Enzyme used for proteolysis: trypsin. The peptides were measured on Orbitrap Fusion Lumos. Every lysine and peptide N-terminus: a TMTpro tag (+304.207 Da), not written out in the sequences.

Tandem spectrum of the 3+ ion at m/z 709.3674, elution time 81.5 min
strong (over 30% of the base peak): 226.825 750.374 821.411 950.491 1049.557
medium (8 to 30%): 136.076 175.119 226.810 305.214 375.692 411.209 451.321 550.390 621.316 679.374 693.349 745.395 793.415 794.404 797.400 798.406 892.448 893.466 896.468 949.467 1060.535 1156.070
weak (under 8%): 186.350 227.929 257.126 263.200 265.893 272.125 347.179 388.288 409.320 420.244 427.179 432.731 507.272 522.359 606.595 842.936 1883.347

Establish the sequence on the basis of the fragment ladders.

For the precursor at m/z 709.3674 in charge state 3+, the neutral mass is 2125.080 Da.

y series read C-terminus first; origin at water plus a proton (19.018):
y1 175.119: +156.101 = R
y ion 679.374: +504.255 = a gap (residues unknown)
y ion 794.404: +115.030 = D
y ion 893.466: +99.062 = V
y ion 950.491: +57.025 = G
y ion 1049.557: +99.066 = V
Step from the last y ion to MH+: 1076.53 = a gap (residues unknown)

Reading the b ions from the N-terminus, with a proton (1.007) as the start:
b1 420.244: +419.237 = D with the terminal +304.21
b2 507.272: +87.028 = S
b3 693.349: +186.077 = W
b4 750.374: +57.025 = G
b5 821.411: +71.037 = A
b6 892.448: +71.037 = A
b7 949.467: +57.019 = G

Joining the ladders at b 949.467 and y 1049.557: 128.07 = Q

The steps fix DSWGAAGQVGVD{504.255}R, where a mass stands for residues that they leave open.

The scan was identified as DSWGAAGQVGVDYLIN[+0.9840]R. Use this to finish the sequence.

504.255 = YLIN[+0.9840] (calculated 504.258)
The whole peptide comes to 2125.076 Da, against 2125.080 measured.

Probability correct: 90%
Labelled peaks: y1 (175.119) | y5 (679.374) | y6 (794.404) | y7 (893.466) | y8 (950.491) | y9 (1049.557) | b1 (420.244) | b2 (507.272) | b3 (693.349) | b4 (750.374) | b5 (821.411) | b6 (892.448) | b7 (949.467) | a5 (793.415) | internal-AGQ (257.126) | internal-GVD (272.125) | immonium Y (136.076) | whole tag (305.214)